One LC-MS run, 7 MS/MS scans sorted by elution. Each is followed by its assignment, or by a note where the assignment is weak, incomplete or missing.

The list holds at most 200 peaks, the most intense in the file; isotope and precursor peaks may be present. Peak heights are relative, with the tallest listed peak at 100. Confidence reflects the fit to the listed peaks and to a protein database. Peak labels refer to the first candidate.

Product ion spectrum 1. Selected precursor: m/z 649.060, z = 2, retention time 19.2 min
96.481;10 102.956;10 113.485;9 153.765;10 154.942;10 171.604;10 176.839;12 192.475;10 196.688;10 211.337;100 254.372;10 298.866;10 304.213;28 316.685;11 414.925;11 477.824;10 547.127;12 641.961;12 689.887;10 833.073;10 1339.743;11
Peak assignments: no ion series assigned
Match: not identified

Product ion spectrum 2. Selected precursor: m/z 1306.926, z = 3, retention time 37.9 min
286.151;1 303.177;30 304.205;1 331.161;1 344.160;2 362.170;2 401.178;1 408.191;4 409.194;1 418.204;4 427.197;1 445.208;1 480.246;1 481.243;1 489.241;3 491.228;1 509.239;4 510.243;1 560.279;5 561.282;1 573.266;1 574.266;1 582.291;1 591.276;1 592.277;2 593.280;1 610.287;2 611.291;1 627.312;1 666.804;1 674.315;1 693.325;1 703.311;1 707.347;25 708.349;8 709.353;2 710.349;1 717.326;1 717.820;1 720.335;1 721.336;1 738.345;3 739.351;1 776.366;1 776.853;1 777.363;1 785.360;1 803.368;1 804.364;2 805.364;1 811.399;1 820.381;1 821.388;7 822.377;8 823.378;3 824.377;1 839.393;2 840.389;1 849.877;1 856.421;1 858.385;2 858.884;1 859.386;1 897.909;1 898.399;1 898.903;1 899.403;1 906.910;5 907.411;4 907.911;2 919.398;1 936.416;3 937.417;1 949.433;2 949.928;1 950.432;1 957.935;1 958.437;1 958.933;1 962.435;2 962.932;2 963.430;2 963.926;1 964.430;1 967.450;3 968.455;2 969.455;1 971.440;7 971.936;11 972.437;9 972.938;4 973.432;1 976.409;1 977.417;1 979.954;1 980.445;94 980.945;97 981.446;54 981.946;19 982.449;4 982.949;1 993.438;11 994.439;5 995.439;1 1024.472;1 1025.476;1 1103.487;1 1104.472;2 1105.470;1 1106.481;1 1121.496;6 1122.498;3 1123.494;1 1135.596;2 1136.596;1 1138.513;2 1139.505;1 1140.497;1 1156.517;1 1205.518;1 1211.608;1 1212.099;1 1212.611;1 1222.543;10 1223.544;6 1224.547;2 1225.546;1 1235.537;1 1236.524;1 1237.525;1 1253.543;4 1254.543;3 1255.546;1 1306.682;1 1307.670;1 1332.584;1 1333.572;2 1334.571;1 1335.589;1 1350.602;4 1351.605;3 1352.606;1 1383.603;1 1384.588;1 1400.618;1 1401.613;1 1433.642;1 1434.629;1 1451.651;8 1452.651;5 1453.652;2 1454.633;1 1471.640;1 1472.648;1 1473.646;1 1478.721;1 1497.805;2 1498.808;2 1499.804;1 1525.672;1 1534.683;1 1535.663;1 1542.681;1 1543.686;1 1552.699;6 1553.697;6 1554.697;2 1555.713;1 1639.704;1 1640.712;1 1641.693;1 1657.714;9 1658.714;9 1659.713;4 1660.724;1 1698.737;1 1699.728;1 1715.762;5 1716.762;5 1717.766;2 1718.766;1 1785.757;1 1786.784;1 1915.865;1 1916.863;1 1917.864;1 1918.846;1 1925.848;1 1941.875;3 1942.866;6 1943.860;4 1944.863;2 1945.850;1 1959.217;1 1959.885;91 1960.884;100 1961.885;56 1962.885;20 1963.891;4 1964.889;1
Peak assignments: no ion series assigned
Match: unknown

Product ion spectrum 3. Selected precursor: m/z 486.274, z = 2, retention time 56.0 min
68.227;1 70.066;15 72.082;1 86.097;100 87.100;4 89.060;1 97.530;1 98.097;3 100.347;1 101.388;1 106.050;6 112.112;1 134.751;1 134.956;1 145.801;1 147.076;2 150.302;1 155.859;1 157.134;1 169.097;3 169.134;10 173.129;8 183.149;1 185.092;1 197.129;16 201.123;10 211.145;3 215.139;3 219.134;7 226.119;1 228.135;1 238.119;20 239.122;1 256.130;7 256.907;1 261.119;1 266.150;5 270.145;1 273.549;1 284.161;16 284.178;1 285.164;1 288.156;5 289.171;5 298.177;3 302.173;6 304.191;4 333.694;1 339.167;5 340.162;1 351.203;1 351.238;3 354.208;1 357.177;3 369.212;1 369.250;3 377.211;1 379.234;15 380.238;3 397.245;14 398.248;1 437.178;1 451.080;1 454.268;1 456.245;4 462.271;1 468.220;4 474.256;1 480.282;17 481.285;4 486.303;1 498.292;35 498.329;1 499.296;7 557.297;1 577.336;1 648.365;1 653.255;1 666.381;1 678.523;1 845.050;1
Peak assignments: no ion series assigned
Match: no confident match

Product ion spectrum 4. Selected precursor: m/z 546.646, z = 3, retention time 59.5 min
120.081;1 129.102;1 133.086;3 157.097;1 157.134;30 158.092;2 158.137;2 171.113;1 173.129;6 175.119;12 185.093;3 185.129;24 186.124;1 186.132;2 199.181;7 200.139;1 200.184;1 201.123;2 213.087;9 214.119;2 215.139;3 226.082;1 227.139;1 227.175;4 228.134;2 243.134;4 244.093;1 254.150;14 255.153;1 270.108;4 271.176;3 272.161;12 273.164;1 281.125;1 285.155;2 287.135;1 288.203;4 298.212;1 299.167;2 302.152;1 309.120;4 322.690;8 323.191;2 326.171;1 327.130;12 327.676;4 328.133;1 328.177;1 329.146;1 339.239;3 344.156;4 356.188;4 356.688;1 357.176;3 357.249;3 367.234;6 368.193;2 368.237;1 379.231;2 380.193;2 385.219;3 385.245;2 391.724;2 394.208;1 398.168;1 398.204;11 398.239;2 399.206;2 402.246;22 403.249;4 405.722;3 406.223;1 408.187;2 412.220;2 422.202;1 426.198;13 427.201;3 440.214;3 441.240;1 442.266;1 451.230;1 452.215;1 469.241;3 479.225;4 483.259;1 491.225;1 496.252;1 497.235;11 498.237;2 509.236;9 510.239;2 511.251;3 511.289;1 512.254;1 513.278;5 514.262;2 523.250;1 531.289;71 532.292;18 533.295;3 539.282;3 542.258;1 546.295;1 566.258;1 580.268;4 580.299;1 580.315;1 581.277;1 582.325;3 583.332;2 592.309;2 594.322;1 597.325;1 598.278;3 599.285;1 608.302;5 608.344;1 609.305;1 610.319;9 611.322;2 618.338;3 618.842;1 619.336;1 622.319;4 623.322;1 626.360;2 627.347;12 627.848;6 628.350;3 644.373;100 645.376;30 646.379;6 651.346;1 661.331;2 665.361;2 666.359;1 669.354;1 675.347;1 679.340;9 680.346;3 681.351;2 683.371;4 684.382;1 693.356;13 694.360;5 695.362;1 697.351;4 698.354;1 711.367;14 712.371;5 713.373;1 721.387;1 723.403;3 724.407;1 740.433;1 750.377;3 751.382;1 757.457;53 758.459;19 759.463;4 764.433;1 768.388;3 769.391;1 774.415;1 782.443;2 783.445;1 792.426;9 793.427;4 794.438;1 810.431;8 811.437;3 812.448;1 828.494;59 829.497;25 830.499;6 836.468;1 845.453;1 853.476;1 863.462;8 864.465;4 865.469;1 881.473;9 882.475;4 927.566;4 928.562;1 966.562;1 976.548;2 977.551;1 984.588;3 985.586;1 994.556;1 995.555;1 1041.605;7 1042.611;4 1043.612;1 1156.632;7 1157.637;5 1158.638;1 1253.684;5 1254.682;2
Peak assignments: no ion series assigned
Match: no confident match

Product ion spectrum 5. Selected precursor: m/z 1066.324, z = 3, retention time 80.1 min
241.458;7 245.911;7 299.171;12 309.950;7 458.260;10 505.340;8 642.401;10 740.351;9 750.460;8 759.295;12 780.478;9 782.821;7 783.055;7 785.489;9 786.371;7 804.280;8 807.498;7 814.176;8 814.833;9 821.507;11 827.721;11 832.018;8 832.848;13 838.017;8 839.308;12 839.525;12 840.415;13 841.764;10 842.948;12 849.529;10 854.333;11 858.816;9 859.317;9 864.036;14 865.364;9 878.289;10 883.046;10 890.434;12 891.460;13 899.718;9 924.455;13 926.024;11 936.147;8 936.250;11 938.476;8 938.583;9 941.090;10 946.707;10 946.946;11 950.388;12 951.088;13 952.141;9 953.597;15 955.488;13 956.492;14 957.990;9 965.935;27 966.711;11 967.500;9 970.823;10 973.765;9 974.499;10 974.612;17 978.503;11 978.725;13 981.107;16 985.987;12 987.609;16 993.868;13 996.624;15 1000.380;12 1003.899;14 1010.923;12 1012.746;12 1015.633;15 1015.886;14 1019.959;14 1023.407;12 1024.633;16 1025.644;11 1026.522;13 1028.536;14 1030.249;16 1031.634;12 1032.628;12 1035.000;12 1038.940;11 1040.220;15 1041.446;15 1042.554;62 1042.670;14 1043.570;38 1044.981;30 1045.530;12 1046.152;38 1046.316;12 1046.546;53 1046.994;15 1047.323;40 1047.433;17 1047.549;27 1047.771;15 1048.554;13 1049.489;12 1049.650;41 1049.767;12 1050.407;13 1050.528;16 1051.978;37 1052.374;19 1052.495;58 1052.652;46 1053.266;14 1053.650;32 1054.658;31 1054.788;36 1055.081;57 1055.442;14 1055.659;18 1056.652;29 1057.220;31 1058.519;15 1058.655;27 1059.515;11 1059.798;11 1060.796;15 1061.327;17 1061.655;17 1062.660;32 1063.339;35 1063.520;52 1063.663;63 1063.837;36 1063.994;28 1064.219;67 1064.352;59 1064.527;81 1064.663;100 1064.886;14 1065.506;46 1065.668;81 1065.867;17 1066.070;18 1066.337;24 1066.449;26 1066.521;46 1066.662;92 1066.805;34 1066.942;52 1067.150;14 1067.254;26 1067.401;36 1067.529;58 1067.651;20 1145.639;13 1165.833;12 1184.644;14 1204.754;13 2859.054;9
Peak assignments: no ion series assigned
Match: no confident match

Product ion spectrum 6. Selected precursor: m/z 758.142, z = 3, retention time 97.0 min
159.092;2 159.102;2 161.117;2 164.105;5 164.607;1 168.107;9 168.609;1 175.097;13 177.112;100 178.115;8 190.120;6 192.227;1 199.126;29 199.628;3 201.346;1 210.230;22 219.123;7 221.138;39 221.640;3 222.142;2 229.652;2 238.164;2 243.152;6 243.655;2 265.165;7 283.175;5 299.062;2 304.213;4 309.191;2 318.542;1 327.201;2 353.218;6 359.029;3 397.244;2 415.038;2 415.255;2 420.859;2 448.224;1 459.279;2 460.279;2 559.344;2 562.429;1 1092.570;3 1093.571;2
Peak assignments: no ion series assigned
Match: unassigned

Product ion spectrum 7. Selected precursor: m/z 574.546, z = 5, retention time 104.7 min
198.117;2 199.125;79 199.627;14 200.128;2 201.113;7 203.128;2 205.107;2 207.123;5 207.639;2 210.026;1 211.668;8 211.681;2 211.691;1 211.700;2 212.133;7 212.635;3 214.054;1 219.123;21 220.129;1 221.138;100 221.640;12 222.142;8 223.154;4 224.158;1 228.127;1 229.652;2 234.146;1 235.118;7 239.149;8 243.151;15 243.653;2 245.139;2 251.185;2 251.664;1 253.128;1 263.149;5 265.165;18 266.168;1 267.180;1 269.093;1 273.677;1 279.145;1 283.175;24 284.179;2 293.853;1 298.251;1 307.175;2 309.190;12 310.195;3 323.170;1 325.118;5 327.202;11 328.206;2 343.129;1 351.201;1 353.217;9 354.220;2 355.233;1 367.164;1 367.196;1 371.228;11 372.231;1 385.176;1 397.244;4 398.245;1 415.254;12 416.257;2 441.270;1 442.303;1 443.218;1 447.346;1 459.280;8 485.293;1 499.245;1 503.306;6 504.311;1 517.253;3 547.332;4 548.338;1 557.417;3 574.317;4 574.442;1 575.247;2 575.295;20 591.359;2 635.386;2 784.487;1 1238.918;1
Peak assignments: no ion series assigned
Match: no peptide assigned

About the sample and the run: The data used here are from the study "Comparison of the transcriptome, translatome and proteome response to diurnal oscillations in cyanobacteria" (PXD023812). The analysed material came from Synechocystis sp. PCC 6803 substr. GT-I. Protein cleavage by trypsin. Which instrument and fragmentation? Q Exactive HF and HCD.